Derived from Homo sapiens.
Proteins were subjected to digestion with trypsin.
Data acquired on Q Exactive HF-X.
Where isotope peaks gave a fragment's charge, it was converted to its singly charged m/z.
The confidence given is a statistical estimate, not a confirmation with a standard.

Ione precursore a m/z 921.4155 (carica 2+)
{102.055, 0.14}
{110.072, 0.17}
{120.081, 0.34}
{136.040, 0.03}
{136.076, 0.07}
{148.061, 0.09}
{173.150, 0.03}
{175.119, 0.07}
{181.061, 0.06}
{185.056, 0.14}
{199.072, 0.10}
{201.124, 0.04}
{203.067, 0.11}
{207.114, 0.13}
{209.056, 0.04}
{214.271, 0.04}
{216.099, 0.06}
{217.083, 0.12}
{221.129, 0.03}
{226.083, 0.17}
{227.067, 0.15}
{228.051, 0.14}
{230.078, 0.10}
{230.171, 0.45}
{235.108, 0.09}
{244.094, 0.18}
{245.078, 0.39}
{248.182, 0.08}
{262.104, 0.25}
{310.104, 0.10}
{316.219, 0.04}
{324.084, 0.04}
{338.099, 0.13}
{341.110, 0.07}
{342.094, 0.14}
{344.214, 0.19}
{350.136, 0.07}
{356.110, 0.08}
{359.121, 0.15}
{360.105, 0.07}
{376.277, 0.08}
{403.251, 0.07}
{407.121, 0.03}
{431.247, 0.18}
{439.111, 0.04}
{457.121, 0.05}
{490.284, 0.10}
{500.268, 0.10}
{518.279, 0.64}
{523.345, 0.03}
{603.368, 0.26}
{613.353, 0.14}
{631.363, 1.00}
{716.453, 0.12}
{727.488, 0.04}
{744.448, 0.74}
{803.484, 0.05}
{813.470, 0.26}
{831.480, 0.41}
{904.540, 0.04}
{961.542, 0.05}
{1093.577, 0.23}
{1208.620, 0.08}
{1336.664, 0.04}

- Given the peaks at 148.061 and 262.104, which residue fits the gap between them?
  The gap amounts to 114.043; the matching residue is asparagine (N) at residue mass 114.043.

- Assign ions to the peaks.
  148.061 (y1 +E), 262.104 (y2 +N), 344.214 (b1 +[TMT6plex]-N), 431.247 (b2 +S), 518.279 (b3 +S), 631.363 (b4 +L), 744.448 (b5 +L), 831.480 (b6 +S), 1093.577 (b8 +FD), 1336.664 (b10 +NE), 244.094 (y2-H2O), 245.078 (y2-NH3), 500.268 (b3-H2O), 613.353 (b4-H2O), 813.470 (b6-H2O), 316.219 (a1), 403.251 (a2), 490.284 (a3), 603.368 (a4), 716.453 (a5), 803.484 (a6), 201.124 (int(SL)), 207.114 (int(SF-CO)), 230.078 (int(DN)), 235.108 (int(SF)), 341.110 (int(DNE-H2O)), 350.136 (int(SFD)), 359.121 (int(DNE)), 102.055 (E immonium), 120.081 (F immonium), 230.171 (cleaved tag)

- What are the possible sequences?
  [TMT6plex]-NSSLLSFDNEDENE (confidence 98%)

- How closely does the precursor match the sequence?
  Using the theoretical m/z of 921.4156, one obtains an error of -0.1 ppm.